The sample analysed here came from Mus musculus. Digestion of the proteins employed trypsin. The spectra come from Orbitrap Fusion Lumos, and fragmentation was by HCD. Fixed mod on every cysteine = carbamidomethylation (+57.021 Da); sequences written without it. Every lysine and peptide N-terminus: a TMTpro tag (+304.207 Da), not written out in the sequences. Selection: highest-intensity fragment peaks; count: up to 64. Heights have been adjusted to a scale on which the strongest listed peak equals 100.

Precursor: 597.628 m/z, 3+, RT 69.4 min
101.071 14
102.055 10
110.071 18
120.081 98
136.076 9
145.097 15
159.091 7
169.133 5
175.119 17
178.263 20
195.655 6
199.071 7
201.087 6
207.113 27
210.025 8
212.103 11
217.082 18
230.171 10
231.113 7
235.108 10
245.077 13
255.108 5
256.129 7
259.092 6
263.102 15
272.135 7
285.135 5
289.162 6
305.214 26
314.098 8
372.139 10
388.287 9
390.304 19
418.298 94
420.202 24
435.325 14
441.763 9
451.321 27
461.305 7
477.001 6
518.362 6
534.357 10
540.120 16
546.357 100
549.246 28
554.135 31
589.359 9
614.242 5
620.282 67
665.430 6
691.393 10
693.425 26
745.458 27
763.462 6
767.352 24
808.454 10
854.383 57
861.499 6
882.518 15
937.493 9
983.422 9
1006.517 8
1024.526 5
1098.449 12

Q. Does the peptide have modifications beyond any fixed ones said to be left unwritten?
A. Yes, the peptide carries deamidation on N4.

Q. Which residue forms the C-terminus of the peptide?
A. That is arginine (R).

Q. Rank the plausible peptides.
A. IQFN[Deamidated]ESFAEMNR
P(correct): 0.99
Close rivals: nothing close

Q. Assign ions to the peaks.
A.
175.119 y1
289.162 y2
420.202 y3
549.246 y4
620.282 y5
767.352 y6
854.383 y7
983.422 y8
1098.449 y9
418.298 b1
546.357 b2
693.425 b3
808.454 b4
937.493 b5
1024.526 b6
272.135 y2-NH3
1006.517 b6-H2O
390.304 a1
518.362 a2
665.430 a3
199.071 int(ES-H2O)
201.087 int(AE)
207.113 int(SF-CO)
217.082 int(ES)
235.108 int(SF)
245.077 int(N[Deamidated]E)
263.102 int(FN[Deamidated])
101.071 imm. Q
102.055 imm. E
120.081 imm. F
305.214 intact tag

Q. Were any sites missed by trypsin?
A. None were missed.

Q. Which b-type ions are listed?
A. b1, b2, b3, b4, b5 and b6.

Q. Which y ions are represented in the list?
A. y1, y2, y3, y4, y5, y6, y7, y8 and y9.

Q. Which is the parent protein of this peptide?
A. Cytochrome c oxidase subunit 4 isoform 1, mitochondrial (Cox4i1, P19783), residues 84 to 95.